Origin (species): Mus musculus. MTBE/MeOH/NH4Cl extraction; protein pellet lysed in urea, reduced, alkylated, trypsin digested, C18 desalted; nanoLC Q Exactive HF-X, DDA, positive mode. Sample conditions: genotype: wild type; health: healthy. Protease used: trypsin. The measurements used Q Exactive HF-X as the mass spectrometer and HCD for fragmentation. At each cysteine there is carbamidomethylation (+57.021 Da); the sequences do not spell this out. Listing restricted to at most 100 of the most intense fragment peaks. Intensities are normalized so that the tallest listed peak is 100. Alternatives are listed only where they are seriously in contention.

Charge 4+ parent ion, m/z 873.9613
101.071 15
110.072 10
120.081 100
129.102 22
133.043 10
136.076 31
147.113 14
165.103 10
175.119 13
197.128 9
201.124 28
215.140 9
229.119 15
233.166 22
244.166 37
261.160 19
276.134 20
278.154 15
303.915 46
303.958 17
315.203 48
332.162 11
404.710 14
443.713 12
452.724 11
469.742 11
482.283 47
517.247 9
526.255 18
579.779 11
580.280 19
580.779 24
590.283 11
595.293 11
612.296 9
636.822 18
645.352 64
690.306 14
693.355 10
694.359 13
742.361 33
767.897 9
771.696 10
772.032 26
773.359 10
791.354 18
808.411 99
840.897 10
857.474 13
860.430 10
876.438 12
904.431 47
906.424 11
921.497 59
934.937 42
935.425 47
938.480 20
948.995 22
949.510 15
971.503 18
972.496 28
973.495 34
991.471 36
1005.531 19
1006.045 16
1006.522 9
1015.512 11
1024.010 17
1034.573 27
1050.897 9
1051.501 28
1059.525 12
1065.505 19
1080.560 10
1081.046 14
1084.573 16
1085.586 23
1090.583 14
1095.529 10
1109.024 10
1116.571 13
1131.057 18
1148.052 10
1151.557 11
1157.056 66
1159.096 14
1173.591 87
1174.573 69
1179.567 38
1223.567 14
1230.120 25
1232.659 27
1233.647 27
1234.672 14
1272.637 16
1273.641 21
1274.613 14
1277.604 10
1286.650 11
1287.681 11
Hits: {"DLNSYLEDKVYLAGHNITLADILLYYGLHR": "strong, 90%"}
Precursor error: +2.1 ppm | Cleavages seen: 12 of 29 | From protein: Eukaryotic translation elongation factor 1 epsilon-1 (Eef1e1, Q9D1M4) | Protein positions: 97-126 | Species: Mus musculus | Measured neutral mass: 3491.816 Da | Residues the ladder does not order: D1-L2, S4-I17, A20-D21, G27-H29
Identified fragments:
- y6, 808.411
- b21++, 1173.591
- y5, 645.352
- y7, 921.497
- y4, 482.283
- b17++, 973.495
- immonium Y, 136.076
- a2, 201.124
- y8, 1034.573
- b22++, 1230.120
- b10-NH3++, 580.779
- b10-H2O++, 580.280
- b18++, 1024.010
- b2, 229.119
- y6++, 404.710
- y1, 175.119
- b18-NH3++, 1015.512
- b23++, 1286.650
- immonium H, 110.072
- b19++, 1080.560
- y27+++, 1050.897
Likely also present: FRCPETLFQPSFIGMESAGIHETTYNSIMK/4 at m/z 873.67, with y1 147.113, y2 278.154, b5 690.306, b6 791.354, b7 904.431, b8 1051.501, b9 1179.567, y10 1223.567